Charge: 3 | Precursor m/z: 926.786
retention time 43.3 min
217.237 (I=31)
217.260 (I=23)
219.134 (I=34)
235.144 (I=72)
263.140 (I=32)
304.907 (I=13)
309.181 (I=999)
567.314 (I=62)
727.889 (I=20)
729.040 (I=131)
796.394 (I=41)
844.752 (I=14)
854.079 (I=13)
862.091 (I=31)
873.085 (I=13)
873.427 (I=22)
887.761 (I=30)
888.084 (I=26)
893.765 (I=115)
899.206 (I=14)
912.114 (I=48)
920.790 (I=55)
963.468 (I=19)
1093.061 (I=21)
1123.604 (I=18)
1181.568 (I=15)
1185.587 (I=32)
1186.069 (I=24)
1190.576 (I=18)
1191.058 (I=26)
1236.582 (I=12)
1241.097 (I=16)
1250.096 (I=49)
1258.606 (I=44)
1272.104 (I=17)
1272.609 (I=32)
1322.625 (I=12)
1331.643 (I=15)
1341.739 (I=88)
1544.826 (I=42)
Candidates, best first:
* VYESDFYTTRRSYTRPTVSSYTV 60%
Annotated peaks:
  219.134 y2
  1093.061 y18²⁺
  796.394 y20³⁺
  1258.606 y21²⁺
  893.765 y22³⁺
  263.140 b2
  963.468 b15²⁺
  1185.587 y20-NH3²⁺
  1250.096 y21-NH3²⁺
  1331.643 y22-NH3²⁺
  1190.576 b20-NH3²⁺
  1272.104 b21-NH3²⁺
  1322.625 b22-NH3²⁺
  235.144 a2
  920.790 p-H2O³⁺
  1272.609 b21-NH3²⁺ 13C

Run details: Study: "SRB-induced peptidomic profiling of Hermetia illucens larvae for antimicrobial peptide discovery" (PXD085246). Source organism: Hermetia illucens. The study looks for antimicrobial peptides that black soldier fly larvae make when challenged with the sulfate-reducing bacterium Desulfovibrio vulgaris. Fifth-instar larvae injected with D. vulgaris were compared with untreated control larvae by peptidomics, and upregulated peptides were screened as antimicrobial candidates. Whole larvae collected 24 h after injection were ground in liquid nitrogen and lysed in 8 M urea with protease inhibitor, sonicated and centrifuged; peptides were collected by ultrafiltration and analysed by EASY-nLC 1200 nanoLC-MS/MS on a Q Exactive HF-X. Conditions of this sample: material: whole larvae; time: fifth-instar larvae, 24 h after challenge; treatment: untreated control; extract: 8 M urea lysate, ultrafiltration filtrate (peptides). Protease treatment was omitted before the peptides were measured. Measured on Q Exactive HF-X (HCD).